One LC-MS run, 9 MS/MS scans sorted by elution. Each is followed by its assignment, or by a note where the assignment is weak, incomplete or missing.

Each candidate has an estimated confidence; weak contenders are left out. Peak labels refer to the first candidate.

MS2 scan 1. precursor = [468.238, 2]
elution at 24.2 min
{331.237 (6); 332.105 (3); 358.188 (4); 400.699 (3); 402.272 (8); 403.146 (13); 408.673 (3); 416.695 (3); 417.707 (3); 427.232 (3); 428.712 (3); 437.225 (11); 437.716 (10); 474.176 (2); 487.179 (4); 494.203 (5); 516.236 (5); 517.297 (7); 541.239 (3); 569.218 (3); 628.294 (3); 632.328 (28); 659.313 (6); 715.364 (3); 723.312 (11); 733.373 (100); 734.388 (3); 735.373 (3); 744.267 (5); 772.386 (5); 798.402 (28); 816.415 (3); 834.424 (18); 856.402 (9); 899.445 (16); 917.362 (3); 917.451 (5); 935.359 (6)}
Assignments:
m/z 331.237: y3
m/z 402.272: y4
m/z 517.297: y5
m/z 632.328: y6
m/z 733.373: y7
m/z 834.424: y8
m/z 417.707: y8++
m/z 715.364: y7-H2O
m/z 358.188: y7-H2O++
m/z 816.415: y8-H2O
m/z 403.146: TDDA internal
Assignment: TTTDDAIAK - 99%

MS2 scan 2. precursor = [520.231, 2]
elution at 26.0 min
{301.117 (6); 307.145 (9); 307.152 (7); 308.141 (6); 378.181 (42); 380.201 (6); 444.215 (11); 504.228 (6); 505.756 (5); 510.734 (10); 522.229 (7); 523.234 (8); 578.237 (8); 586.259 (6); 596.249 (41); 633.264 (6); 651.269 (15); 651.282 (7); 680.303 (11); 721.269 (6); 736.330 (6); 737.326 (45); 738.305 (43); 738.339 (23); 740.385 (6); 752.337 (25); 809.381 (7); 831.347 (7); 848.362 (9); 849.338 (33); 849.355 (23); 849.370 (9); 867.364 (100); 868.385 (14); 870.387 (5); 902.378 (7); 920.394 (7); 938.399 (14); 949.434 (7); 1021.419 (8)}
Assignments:
m/z 307.145: y2
m/z 378.181: y3
m/z 596.249: y4
m/z 752.337: y6
m/z 867.364: y7
m/z 938.399: y8
m/z 444.215: b5
m/z 578.237: y4-H2O
m/z 849.355: y7-H2O
m/z 920.394: y8-H2O
Assignment: TADGVW(diox)AC(cam)K - 90%

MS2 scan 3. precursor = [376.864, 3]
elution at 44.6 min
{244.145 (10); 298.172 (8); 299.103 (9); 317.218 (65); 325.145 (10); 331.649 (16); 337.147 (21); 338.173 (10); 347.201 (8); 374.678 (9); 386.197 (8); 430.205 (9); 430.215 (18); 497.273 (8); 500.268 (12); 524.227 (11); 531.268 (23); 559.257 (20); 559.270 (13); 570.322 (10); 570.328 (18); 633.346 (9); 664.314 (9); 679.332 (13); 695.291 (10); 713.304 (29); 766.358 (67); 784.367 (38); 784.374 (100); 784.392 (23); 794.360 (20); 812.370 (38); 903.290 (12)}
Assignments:
m/z 317.218: y3
m/z 570.322: y6
m/z 244.145: b2
m/z 430.215: b3
m/z 559.257: b4
m/z 713.304: b6
m/z 812.370: b7
m/z 695.291: b6-H2O
m/z 794.360: b7-H2O
m/z 531.268: a4
m/z 784.374: a7
Assignment: SRWED(-h2o)GVLGK - 85%

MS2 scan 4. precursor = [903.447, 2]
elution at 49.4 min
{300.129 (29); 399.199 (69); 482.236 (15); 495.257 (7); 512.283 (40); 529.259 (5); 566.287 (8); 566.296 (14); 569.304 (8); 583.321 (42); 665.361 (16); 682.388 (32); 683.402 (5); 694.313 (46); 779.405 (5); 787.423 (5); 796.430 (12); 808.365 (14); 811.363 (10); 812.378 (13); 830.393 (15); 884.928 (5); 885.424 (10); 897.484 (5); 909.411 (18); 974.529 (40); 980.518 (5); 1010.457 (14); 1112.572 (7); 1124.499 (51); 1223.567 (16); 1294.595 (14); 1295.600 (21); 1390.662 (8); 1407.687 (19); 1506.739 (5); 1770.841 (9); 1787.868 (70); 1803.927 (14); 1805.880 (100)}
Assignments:
m/z 482.236: y4
m/z 694.313: y6
m/z 808.365: y7
m/z 909.411: y8
m/z 1010.457: y9
m/z 1124.499: y10
m/z 1223.567: y11
m/z 1294.595: y12
m/z 1407.687: y13
m/z 1506.739: y14
m/z 300.129: b3
m/z 399.199: b4
m/z 512.283: b5
m/z 583.321: b6
m/z 682.388: b7
m/z 796.430: b8
m/z 897.484: b9
m/z 1112.572: b11
m/z 1390.662: y13-NH3
m/z 495.257: b5-NH3
m/z 566.296: b6-NH3
m/z 665.361: b7-NH3
m/z 779.405: b8-NH3
m/z 980.518: b10-H2O
m/z 1805.880: parent
m/z 1295.600: y12 iso1
Assignment: NNAVIAVNTTNPDGSYR - 99%

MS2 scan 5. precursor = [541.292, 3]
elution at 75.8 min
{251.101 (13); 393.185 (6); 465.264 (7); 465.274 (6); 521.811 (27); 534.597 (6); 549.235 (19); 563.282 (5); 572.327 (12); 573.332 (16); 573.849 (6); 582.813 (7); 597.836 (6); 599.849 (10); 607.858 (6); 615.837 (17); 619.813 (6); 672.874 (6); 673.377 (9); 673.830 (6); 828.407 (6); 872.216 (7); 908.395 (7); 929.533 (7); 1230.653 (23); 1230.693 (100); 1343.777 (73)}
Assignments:
m/z 673.377: y7
m/z 929.533: y9
m/z 465.264: y9++
m/z 521.811: y10++
m/z 572.327: y11++
m/z 1230.693: y12
m/z 615.837: y12++
m/z 1343.777: y13
m/z 251.101: a2
Assignment: DYLSTLAK(cam)IGPAMGK - 40%

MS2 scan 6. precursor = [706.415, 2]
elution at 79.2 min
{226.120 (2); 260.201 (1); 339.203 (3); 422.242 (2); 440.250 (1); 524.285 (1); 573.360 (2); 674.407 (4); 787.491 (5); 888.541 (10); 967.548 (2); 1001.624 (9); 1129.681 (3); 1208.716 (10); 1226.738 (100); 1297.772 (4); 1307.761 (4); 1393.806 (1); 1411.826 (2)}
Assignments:
m/z 260.201: y2
m/z 573.360: y5
m/z 674.407: y6
m/z 787.491: y7
m/z 888.541: y8
m/z 1001.624: y9
m/z 1129.681: y10
m/z 1226.738: y11
m/z 1297.772: y12
m/z 524.285: b5
m/z 1208.716: y11-H2O
m/z 226.120: PQ internal
m/z 339.203: PQL internal
m/z 440.250: PQLT internal
Assignment: NAPQLTLTLAELK - 99%

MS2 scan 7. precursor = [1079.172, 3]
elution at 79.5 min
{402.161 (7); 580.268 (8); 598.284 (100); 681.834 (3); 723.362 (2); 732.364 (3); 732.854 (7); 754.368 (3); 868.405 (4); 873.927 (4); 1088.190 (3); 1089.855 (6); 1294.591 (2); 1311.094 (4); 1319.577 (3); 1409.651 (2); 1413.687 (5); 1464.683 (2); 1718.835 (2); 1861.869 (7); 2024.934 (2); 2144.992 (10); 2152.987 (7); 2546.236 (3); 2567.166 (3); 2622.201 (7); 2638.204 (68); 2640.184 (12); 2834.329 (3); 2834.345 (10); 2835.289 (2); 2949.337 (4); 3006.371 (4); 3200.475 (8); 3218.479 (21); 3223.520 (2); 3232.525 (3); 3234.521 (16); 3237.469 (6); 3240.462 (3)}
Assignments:
m/z 402.161: y4
m/z 598.284: y6
m/z 754.368: y8
m/z 868.405: y9
m/z 2567.166: y25
m/z 681.834: b14++
m/z 732.364: b15++
m/z 873.927: b17++
m/z 1861.869: b18
m/z 2024.934: b19
m/z 2152.987: b21
m/z 2638.204: b26
m/z 2834.329: b28
m/z 2949.337: b29
m/z 3006.371: b30
m/z 580.268: y6-H2O
m/z 723.362: b15-H2O++
m/z 1311.094: b26-NH3++
Assignment: QAVADALWAAHNGGTPWDYGATNNGVPVDGPN - 90%

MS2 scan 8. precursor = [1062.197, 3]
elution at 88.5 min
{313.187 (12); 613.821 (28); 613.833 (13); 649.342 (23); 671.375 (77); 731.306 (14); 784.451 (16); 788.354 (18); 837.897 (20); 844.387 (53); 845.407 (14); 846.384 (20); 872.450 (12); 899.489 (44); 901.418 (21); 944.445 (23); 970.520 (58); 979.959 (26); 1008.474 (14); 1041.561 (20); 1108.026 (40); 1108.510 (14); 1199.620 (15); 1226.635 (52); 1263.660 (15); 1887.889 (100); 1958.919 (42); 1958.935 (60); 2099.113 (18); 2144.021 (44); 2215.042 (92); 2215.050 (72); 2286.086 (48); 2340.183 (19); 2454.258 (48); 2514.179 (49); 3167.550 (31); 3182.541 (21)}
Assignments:
m/z 671.375: y7
m/z 784.451: y8
m/z 899.489: y9
m/z 970.520: y10
m/z 1041.561: y11
m/z 1226.635: y13
m/z 613.821: y13++
m/z 649.342: y14++
m/z 2454.258: y25
m/z 731.306: b7
m/z 844.387: b8
m/z 901.418: b9
m/z 1887.889: b18
m/z 1958.935: b19
m/z 2144.021: b21
m/z 2215.042: b22
m/z 2286.086: b23
m/z 2514.179: b25
m/z 313.187: NVV internal
Assignment: PQDMSTALGWSTSNVVNVAGQAADLPDAAVAK - 90%

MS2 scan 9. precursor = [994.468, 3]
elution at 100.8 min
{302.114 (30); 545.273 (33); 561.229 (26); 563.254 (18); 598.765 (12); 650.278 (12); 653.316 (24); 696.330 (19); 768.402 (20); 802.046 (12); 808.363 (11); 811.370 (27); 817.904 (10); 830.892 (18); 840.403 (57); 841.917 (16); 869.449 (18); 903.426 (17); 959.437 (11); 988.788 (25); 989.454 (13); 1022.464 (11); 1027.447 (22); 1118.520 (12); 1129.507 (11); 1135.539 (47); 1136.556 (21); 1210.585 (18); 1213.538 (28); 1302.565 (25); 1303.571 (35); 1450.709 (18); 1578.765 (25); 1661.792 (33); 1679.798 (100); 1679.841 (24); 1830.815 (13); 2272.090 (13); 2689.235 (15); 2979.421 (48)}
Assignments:
m/z 563.254: y5
m/z 650.278: y6
m/z 1302.565: y12
m/z 696.330: b6
m/z 811.370: b7
m/z 1022.464: b9
m/z 1135.539: b10
m/z 1450.709: b13
m/z 1578.765: b14
m/z 1679.798: b15
m/z 1118.520: b10-NH3
m/z 1661.792: b15-H2O
m/z 2689.235: b25-NH3
m/z 988.788: parent-NH3+++
m/z 302.114: DW internal
m/z 545.273: PAFQT internal
m/z 1303.571: y12 iso1
Assignment: TYGFLNDPNLPAFQTPPSQGWSTADWA - 90%

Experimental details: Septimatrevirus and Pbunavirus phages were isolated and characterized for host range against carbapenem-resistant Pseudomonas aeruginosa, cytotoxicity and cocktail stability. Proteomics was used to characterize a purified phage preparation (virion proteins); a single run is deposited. Digestion protease: trypsin. The instrument in this experiment was timsTOF HT.